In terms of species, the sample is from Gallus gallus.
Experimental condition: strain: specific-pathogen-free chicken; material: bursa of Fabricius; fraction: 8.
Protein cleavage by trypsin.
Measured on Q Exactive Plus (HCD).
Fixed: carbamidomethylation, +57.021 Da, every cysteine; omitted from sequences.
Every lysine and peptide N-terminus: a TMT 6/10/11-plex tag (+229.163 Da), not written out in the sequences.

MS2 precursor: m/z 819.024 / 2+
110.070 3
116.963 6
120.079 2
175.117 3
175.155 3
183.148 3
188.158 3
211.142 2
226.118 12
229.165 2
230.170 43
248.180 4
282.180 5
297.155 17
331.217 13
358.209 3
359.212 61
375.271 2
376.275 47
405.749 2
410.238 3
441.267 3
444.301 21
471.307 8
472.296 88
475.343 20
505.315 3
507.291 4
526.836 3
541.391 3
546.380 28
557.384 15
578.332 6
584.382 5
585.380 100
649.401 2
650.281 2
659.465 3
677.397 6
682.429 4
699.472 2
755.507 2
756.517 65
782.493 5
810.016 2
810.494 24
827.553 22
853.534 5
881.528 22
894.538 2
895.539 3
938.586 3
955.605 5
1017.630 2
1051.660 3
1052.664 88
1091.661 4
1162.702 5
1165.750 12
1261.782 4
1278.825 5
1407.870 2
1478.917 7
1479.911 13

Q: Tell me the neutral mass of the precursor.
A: Subtract 1.00728 from the m/z and multiply the result by 2: 1636.033 Da.

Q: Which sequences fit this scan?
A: EILPQAPIAVK (confidence 99%)

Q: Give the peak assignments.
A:
- 183.148: internal LP-CO
- 211.142: internal LP
- 226.118: internal PQ
- 230.170: whole tag
- 282.180: internal API
- 297.155: internal PQA
- 331.217: a1
- 359.212: b1
- 376.275: y1
- 410.238: internal LPQA
- 444.301: a2
- 472.296: b2
- 475.343: y2
- 507.291: internal PQAPI
- 526.836: y8++
- 546.380: y3
- 557.384: a3
- 578.332: internal PQAPIA
- 585.380: b3
- 659.465: y4
- 682.429: b4
- 756.517: y5
- 782.493: a5
- 810.016: precursor-H2O++
- 810.494: b5
- 827.553: y6
- 853.534: a6
- 881.528: b6
- 938.586: y7-NH3
- 955.605: y7
- 1052.664: y8
- 1091.661: b8
- 1162.702: b9
- 1165.750: y9
- 1278.825: y10

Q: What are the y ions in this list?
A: y1, y2, y3, y4, y5, y6, y7, y8, y9 and y10.